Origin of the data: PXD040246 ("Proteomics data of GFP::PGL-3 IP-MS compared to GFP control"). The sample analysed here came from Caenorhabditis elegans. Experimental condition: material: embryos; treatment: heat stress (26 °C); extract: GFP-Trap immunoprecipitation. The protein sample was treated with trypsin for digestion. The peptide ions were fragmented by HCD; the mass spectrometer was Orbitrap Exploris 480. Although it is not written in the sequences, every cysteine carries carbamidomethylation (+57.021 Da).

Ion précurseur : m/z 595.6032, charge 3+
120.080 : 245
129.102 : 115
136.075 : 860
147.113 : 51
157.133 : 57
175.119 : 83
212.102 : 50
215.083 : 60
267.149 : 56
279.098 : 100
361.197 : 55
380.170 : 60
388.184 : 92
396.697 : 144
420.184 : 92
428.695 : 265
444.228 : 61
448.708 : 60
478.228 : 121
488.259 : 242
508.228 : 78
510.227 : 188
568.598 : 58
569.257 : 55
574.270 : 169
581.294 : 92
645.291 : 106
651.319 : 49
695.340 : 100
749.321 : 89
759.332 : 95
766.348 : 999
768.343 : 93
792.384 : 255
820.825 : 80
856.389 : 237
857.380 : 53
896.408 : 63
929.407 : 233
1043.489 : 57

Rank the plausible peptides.
RSPFYDYPNHM(+15.99)WR
Est. probability: 99%
Not ruled out: -

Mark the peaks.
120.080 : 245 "immonium F"
129.102 : 115 "unassigned"
136.075 : 860 "immonium Y"
147.113 : 51 "unassigned"
157.133 : 57 "unassigned"
175.119 : 83 "y1"
212.102 : 50 "PN internal"
215.083 : 60 "unassigned"
267.149 : 56 "unassigned"
279.098 : 100 "YD internal"
361.197 : 55 "y2"
380.170 : 60 "y5++"
388.184 : 92 "unassigned"
396.697 : 144 "y6-CH4SO++"
420.184 : 92 "y6-NH3++"
428.695 : 265 "y6++"
444.228 : 61 "unassigned"
448.708 : 60 "unassigned"
478.228 : 121 "y7-CH4SO++"
488.259 : 242 "b4"
508.228 : 78 "y3"
510.227 : 188 "y7++"
568.598 : 58 "unassigned"
569.257 : 55 "unassigned"
574.270 : 169 "precursor-CH4SO+++"
581.294 : 92 "y4-CH4SO"
645.291 : 106 "y4"
651.319 : 49 "b5"
695.340 : 100 "unassigned"
749.321 : 89 "b6-NH3"
759.332 : 95 "y5"
766.348 : 999 "b6"
768.343 : 93 "unassigned"
792.384 : 255 "y6-CH4SO"
820.825 : 80 "unassigned"
856.389 : 237 "y6"
857.380 : 53 "unassigned"
896.408 : 63 "unassigned"
929.407 : 233 "b7"
1043.489 : 57 "unassigned"

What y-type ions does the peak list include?
y1, y2, y3, y4, y5, y6 and y7.

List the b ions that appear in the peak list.
b4, b5, b6 and b7.

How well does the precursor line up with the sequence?
Referenced to the computed m/z of 595.6036, the error is -0.6 ppm.

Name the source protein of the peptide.
DnaJ homolog subfamily C member 10 (dnj-27, Q9XWE1), residues 643 to 655.